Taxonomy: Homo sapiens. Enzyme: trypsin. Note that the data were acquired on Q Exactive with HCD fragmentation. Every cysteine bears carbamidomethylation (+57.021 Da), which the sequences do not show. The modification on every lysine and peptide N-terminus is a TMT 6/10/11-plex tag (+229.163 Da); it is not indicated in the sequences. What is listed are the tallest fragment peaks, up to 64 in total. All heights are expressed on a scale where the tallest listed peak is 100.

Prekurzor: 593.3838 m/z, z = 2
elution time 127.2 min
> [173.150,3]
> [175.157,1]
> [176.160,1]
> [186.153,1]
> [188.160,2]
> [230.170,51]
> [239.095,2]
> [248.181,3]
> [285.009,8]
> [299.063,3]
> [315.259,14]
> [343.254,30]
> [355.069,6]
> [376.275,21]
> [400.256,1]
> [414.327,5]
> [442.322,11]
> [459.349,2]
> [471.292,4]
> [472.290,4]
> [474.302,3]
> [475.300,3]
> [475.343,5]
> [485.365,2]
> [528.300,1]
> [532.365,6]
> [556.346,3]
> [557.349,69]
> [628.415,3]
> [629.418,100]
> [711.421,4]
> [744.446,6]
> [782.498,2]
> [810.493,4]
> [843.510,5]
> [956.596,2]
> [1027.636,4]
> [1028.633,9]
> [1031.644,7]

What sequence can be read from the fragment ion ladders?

The precursor ion at m/z 593.3838 carries charge 2+, so its neutral mass is 1184.753 Da.

For the y series, read from the C-terminus and start from water plus a proton (19.018):
y1 376.275: +357.257 = K(+229.16)
y2 475.343: +99.068 = V
y3 532.365: +57.022 = G
y4 629.418: +97.053 = P
y5 744.446: +115.028 = D
y6 843.510: +99.064 = V
From the last y ion up to MH+: 342.25 = L/I with the terminal +229.16

Take a proton (1.007) as the start and read the b series from the N-terminus:
b1 343.254: +342.247 = L/I with the terminal +229.16
b2 442.322: +99.068 = V
b3 557.349: +115.027 = D
b5 711.421: +154.072 = maybe G + P; order not shown
b6 810.493: +99.072 = V
End of the b ladder to MH+ - H2O: 357.26 = K(+229.16)

matched_peptide = LVDPGVK; calculated_mass = 1184.753 Da. The ladders do not distinguish L from I.

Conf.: 0.99
Fragment matches: {"tag ion": 230.170, "a1": 315.259, "b1": 343.254, "y1": 376.275, "a2": 414.327, "b2": 442.322, "y2": 475.343, "y3": 532.365, "b3": 557.349, "y4": 629.418, "b5": 711.421, "y5": 744.446, "a6": 782.498, "b6": 810.493, "y6": 843.510}